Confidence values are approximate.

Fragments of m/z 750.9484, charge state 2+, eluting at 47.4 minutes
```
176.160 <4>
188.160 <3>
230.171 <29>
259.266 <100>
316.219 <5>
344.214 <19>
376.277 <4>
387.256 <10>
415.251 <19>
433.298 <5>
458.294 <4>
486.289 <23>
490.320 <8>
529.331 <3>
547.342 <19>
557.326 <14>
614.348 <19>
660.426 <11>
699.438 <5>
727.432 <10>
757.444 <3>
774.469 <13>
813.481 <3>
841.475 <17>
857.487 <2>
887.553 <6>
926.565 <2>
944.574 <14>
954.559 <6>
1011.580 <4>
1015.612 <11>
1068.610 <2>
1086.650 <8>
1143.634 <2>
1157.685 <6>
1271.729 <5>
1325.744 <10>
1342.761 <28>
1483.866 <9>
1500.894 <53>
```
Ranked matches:
* [TMT6plex]-NAAAGLNLGGGK[TMT6plex]: 0.99
Modifications: a TMT 6/10/11-plex tag on the N-terminus and a TMT 6/10/11-plex tag on K12
Monoisotopic mass: 1499.8826 Da
Error: -0.2 ppm
Explained intensity: 68%
Bonds covered: 11 of 11
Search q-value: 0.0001
Neutral mass: 1499.882 Da
Order not shown by the fragments: none
Fragment annotation:
```
176.160 <4> = unassigned
188.160 <3> = unassigned
230.171 <29> = cleaved tag
259.266 <100> = unassigned
316.219 <5> = a1+
344.214 <19> = b1+
376.277 <4> = y1+
387.256 <10> = a2+
415.251 <19> = b2+
433.298 <5> = y2+
458.294 <4> = a3+
486.289 <23> = b3+
490.320 <8> = y3+
529.331 <3> = y4-H2O+
547.342 <19> = y4+
557.326 <14> = b4+
614.348 <19> = b5+
660.426 <11> = y5+
699.438 <5> = a6+
727.432 <10> = b6+
757.444 <3> = y6-NH3+
774.469 <13> = y6+
813.481 <3> = a7+
841.475 <17> = b7+
857.487 <2> = unassigned
887.553 <6> = y7+
926.565 <2> = a8+
944.574 <14> = y8+
954.559 <6> = b8+
1011.580 <4> = b9+
1015.612 <11> = y9+
1068.610 <2> = b10+
1086.650 <8> = y10+
1143.634 <2> = unassigned
1157.685 <6> = y11+
1271.729 <5> = unassigned
1325.744 <10> = unassigned
1342.761 <28> = unassigned
1483.866 <9> = unassigned
1500.894 <53> = parent+
```

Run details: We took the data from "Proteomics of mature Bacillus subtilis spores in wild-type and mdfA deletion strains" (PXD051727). The sample derives from Bacillus subtilis PY79. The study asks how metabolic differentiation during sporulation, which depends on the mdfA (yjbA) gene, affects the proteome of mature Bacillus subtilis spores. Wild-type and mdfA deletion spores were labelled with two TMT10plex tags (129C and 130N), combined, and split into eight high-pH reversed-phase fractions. Sample conditions: strain: PY79; material: mature spores; extract: high pH reversed-phase peptide fraction; fraction: 6. Proteolysis: trypsin. Mass spectrometer used: Orbitrap Fusion.